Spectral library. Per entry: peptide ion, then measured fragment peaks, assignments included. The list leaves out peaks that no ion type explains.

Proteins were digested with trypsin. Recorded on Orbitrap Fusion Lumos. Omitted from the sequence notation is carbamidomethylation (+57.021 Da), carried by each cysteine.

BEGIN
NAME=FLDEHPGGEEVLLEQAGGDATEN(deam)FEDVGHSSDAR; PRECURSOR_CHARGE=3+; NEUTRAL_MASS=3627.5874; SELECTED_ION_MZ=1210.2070
175.119; 24.3 "y1"
230.077; 8.7 "internal GGD"
233.165; 17.7 "a2"
243.134; 20.5 "internal LE"
246.155; 100.0 "y2"
258.110; 10.4 "internal EQ"
261.159; 17.3 "b2"
341.145; 14.9 "internal PGGE"
448.213; 13.9 "y4"
470.187; 27.2 "internal PGGEE"
535.247; 36.9 "y5"
605.770; 11.1 "b11^2"
614.294; 46.9 "a5"
642.288; 31.1 "b5"
672.305; 22.6 "y6"
729.328; 72.5 "y7"
828.393; 53.6 "y8"
943.425; 27.5 "y9"
982.427; 17.5 "b9"
1072.478; 22.1 "y10"
1111.460; 35.8 "b10"
1219.540; 36.8 "y11"
1323.616; 53.1 "b12"
1334.552; 25.0 "y12"
1335.564; 26.6 "y12 13C"
1436.698; 20.5 "b13"
1463.585; 24.1 "y13"
1564.670; 28.9 "y14"
1635.657; 17.7 "y15"
1693.786; 13.8 "b15"
1864.752; 19.2 "y18"
1935.766; 16.5 "y19"
END
How sure: 0.98